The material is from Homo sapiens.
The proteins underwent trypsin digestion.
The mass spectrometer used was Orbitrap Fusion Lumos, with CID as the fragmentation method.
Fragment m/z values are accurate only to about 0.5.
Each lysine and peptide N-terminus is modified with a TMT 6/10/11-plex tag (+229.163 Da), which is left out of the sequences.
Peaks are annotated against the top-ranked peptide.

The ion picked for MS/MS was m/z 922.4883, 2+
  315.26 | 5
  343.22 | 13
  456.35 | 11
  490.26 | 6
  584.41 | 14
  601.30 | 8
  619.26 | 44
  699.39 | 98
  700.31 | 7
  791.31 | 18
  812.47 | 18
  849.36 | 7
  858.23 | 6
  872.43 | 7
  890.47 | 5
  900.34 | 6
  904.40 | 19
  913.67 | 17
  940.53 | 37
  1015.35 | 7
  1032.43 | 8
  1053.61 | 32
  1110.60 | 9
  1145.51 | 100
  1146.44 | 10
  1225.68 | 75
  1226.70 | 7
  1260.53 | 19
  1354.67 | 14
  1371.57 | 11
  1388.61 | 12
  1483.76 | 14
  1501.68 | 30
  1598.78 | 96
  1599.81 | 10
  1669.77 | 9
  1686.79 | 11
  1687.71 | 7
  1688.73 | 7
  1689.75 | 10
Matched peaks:
| m/z | ion |
|---|---|
| 315.26 | a1 |
| 343.22 | b1 |
| 456.35 | b2 |
| 490.26 | y4 |
| 584.41 | b3 |
| 601.30 | y5-H2O |
| 619.26 | y5 |
| 699.39 | b4 |
| 700.31 | b4 iso1 |
| 791.31 | y7 |
| 812.47 | b5 |
| 904.40 | y8 |
| 913.67 | precursor-H2O++ |
| 940.53 | b6 |
| 1015.35 | y9-NH3 |
| 1032.43 | y9 |
| 1053.61 | b7 |
| 1110.60 | b8 |
| 1145.51 | y10 |
| 1146.44 | y10 iso1 |
| 1225.68 | b9 |
| 1226.70 | b9 iso1 |
| 1260.53 | y11 |
| 1354.67 | b10 |
| 1371.57 | y12-NH3 |
| 1388.61 | y12 |
| 1483.76 | b11 |
| 1501.68 | y13 |
| 1598.78 | b12 |
| 1599.81 | b12 iso1 |
| 1669.77 | b13 |
Shortlist:
1. LLQDLQLGDEEDAR [0.99]
Calculated mass: 1842.9526 Da
Share of listed intensity explained: 92%
Backbone bonds with an ion: 13 of 13
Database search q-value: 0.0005
Order not fixed by the main ion series: none